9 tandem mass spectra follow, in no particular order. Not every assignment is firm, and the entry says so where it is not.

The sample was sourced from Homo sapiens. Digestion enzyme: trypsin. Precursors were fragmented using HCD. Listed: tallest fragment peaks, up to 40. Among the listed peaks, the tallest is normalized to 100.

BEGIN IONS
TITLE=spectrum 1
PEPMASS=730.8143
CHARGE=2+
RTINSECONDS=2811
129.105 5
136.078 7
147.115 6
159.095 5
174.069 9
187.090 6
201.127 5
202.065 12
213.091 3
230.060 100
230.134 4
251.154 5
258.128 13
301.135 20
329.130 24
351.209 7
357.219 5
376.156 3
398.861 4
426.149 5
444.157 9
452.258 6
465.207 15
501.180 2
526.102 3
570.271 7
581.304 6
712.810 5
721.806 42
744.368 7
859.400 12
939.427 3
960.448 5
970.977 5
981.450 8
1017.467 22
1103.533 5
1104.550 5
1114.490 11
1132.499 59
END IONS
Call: [+43.0058]-WVDGTDYETGFK, good
Modifications: carbamylation on the N-terminus; Elemental formula: C66H89N15O23; Protein match: Asialoglycoprotein receptor 1 (ASGR1, P07306); Location: 223-234; Taxon: Homo sapiens; Measured neutral mass: 1459.614 Da; Order taken from the database: W1-V2, G10-F11
Peak annotations:
ion	m/z
y1-H2O	129.105
imm Y	136.078
y1	147.115
imm W	159.095
y3	351.209
y4	452.258
y5	581.304
y6	744.368
y7	859.400
y8	960.448
y9	1017.467
y10-H2O	1114.490
y10	1132.499

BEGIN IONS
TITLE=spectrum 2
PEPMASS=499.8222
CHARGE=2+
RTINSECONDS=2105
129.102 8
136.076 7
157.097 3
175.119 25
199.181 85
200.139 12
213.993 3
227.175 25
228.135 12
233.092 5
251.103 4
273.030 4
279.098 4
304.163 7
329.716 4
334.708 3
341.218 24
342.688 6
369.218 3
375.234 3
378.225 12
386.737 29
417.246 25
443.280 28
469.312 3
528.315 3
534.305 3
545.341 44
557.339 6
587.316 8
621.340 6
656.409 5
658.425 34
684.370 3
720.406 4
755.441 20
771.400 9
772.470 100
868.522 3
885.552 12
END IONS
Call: IINLKLER, firm
Modifications: none; Elemental formula: C45H83N13O12; Protein match: Sodium channel regulatory subunit beta-2 (SCN2B, O60939); Location: 87-94; Taxon: Homo sapiens; Measured neutral mass: 997.630 Da; Order taken from the database: none
Peak annotations:
ion	m/z
y1	175.119
a2	199.181
int IN-CO	200.139
b2	227.175
int IN	228.135
y2	304.163
y5^2	329.716
b3	341.218
y6-NH3^2	378.225
y6^2	386.737
y3	417.246
y7^2	443.280
int INLK	469.312
y4-NH3	528.315
y4	545.341
y5	658.425
y6-NH3	755.441
y6	772.470
y7-NH3	868.522
y7	885.552
Probable co-eluting peptide: ILSPPDISR [z=2] - y3 375.234, y5 587.316, y6 684.370, y7 771.400

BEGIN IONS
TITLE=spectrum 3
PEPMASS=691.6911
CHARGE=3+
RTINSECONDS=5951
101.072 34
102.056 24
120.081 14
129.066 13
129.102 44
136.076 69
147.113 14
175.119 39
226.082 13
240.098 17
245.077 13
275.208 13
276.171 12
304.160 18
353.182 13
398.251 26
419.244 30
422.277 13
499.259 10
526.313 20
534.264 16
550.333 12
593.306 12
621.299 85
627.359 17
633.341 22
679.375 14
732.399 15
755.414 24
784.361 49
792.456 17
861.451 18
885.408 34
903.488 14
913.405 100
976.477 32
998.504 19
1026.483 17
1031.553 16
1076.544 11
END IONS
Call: RLQQTQNQVDEVVDIMR picked at isotope +1, good
Modifications: none; Elemental formula: C85H146N28O30S; Protein match: Vesicle-associated membrane protein 3 (VAMP3, Q15836); Location: 14-30; Taxon: Homo sapiens; Measured neutral mass: 2072.051 Da (M+1 peak); Order taken from the database: R1-Q3, N7-Q8, I15-M16
Peak annotations:
ion	m/z
imm Q	101.072
imm E	102.056
y1	175.119
b3	398.251
y3	419.244
b8^2	499.259
b4	526.313
y4	534.264
y10-H2O^2	593.306
b5	627.359
y5	633.341
y6	732.399
b6	755.414
y7	861.451
y8	976.477

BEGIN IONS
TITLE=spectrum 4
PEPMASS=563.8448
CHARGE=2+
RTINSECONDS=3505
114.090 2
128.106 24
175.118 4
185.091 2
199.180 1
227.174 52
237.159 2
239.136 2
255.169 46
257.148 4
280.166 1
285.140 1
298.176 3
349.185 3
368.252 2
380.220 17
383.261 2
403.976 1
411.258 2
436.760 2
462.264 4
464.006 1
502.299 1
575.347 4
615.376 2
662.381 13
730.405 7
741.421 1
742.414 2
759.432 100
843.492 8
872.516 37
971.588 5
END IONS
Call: [+42.0106]-LVLPSLISSR, firm
Modifications: acetylation on the N-terminus; Elemental formula: C51H91N13O15; Protein match: Methanethiol oxidase (SELENBP1, Q13228); Location: 94-103; Taxon: Homo sapiens; Measured neutral mass: 1125.675 Da; Order taken from the database: none
Peak annotations:
ion	m/z
a1	128.106
y1	175.118
int PS	185.091
a2	227.174
b2-H2O	237.159
b2	255.169
int LPS-H2O	280.166
int LPS	298.176
y3	349.185
b3	368.252
y7^2	380.220
int LPSL	411.258
y8^2	436.760
y4	462.264
y5	575.347
y6	662.381
y7-H2O	741.421
y7	759.432
y8	872.516
y9	971.588

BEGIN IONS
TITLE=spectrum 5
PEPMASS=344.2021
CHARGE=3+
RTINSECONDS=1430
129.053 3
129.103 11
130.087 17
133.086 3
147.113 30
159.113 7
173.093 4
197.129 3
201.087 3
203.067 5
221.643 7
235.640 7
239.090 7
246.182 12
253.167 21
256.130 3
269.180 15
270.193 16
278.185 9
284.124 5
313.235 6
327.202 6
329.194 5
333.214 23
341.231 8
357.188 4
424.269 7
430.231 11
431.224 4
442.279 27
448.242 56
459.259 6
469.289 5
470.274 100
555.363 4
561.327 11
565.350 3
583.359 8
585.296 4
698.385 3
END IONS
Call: LRAEIDSVK, firm
Modifications: none; Elemental formula: C44H79N13O15; Protein match: Keratin, type II cytoskeletal 75 (KRT75, O95678); Location: 377-385; Taxon: Homo sapiens; Measured neutral mass: 1029.584 Da; Order taken from the database: none
Peak annotations:
ion	m/z
y1-H2O	129.103
y1-NH3	130.087
y1	147.113
int AE-CO	173.093
int AE	201.087
int DS	203.067
b4^2	235.640
y2	246.182
b2-NH3	253.167
b2	270.193
a3	313.235
y3	333.214
b3	341.231
int RAE	357.188
y4-H2O	430.231
a4	442.279
y4	448.242
y8^2	459.259
b4	470.274
a5	555.363
y5	561.327
b5-H2O	565.350
b5	583.359
b6	698.385

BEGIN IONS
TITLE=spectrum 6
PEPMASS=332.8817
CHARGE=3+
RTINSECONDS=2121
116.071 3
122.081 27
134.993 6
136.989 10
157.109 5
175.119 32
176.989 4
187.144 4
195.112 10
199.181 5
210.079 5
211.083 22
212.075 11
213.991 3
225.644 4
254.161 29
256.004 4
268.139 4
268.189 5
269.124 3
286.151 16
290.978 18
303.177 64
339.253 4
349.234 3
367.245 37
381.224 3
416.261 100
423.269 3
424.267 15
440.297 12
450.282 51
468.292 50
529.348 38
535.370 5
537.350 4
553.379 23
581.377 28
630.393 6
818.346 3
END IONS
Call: RPLTLLQR, firm
Modifications: none; Elemental formula: C44H81N15O11; Protein match: Zinc finger protein-like 1 (ZFPL1, O95159); Location: 257-264; Taxon: Homo sapiens; Measured neutral mass: 995.623 Da; Order taken from the database: R1-P2
Peak annotations:
ion	m/z
y1-H2O	157.109
y1	175.119
b4-H2O^2	225.644
b2	254.161
y2-NH3	286.151
y2	303.177
a3	339.253
b3-H2O	349.234
b3	367.245
y3	416.261
a4	440.297
b4-H2O	450.282
b4	468.292
y4	529.348
a5	553.379
b5	581.377
y5	630.393

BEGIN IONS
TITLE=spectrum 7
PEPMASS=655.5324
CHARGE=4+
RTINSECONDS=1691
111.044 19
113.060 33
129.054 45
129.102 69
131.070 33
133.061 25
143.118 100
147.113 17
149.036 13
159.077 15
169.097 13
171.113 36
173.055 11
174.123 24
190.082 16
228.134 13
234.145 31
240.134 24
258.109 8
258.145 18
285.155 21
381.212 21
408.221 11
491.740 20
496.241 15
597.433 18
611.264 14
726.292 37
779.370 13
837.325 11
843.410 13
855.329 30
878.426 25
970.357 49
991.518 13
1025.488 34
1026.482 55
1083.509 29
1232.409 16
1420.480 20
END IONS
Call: GISTSAASPAVGTVGMDM[+15.9949]DEDDDFSK, fair or GISTSAASPAVGTVGM[+15.9949]DMDEDDDFSK, speculative
The peaks do not settle the modification site.
Protein match: Apolipoprotein B-100 (APOB, P04114); Location: 3996-4021; Taxon: Homo sapiens; Measured neutral mass: 2618.100 Da
Peak annotations (best match):
ion	m/z
y1-H2O	129.102
a2	143.118
y1	147.113
int SA	159.077
int PA	169.097
b2	171.113
int AVG	228.134
y2	234.145
b3-H2O	240.134
b3	258.145
y3	381.212
y4	496.241
y5	611.264
y6	726.292
y7-H2O	837.325
b10	843.410
y7	855.329
y8	970.357
y10	1232.409
y12	1420.480

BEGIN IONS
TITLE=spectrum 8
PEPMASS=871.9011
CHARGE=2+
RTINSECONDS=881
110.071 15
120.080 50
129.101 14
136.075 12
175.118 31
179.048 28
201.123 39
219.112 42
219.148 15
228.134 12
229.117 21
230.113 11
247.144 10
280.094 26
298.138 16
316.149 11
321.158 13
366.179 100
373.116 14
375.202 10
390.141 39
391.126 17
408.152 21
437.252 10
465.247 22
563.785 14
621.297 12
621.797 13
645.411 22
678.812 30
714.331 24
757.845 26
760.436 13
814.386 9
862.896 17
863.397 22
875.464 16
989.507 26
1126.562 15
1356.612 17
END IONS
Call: DLSAN[+0.9840]DHNDDIMLIR, firm
Modifications: deamidation on N5; Elemental formula: C71H115N21O28S; Protein match: Kallikrein-9 (KLK9, Q9UKQ9); Location: 102-116; Taxon: Homo sapiens; Measured neutral mass: 1741.788 Da; Order taken from the database: I11-I14
Peak annotations:
ion	m/z
imm H	110.071
y1	175.118
a2	201.123
b2	229.117
b3-H2O	298.138
b3	316.149
y9^2	563.785
y10^2	621.297
y10^2+i	621.797
y5	645.411
y11^2	678.812
y12^2	714.331
y13^2	757.845
y6	760.436
y14^2	814.386
parent-H2O^2	862.896
parent-H2O^2+i	863.397
y7	875.464
y8	989.507
y9	1126.562
y11	1356.612

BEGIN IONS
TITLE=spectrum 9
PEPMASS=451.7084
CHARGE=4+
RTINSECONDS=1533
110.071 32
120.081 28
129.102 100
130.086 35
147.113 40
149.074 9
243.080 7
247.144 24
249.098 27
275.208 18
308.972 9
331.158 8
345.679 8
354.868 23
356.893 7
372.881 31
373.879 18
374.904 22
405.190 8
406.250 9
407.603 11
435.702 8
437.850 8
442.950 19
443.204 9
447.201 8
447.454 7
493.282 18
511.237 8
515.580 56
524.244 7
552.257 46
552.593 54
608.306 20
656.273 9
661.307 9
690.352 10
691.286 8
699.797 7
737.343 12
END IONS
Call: MQHEKEHFEDSMKK, firm
Modifications: none; Elemental formula: C76H118N22O25S2; Protein match: Centrosomal protein POC5 (POC5, Q8NA72); Location: 340-353; Taxon: Homo sapiens; Measured neutral mass: 1802.804 Da; Order taken from the database: M1-Q2, H3-E6, H7-F8
Peak annotations:
ion	m/z
imm H	110.071
imm F	120.081
y1-H2O	129.102
y1-NH3	130.086
y1	147.113
b2-NH3	243.080
y4^2	247.144
y2	275.208
y3	406.250
b10^3	437.850
parent-H2O^4	447.201
parent-NH3^4	447.454
y4	493.282
y8^2	511.237
y12^3	515.580
int HEKE	524.244
y5	608.306
b10^2	656.273
b11-NH3^2	691.286
b11^2	699.797
y6	737.343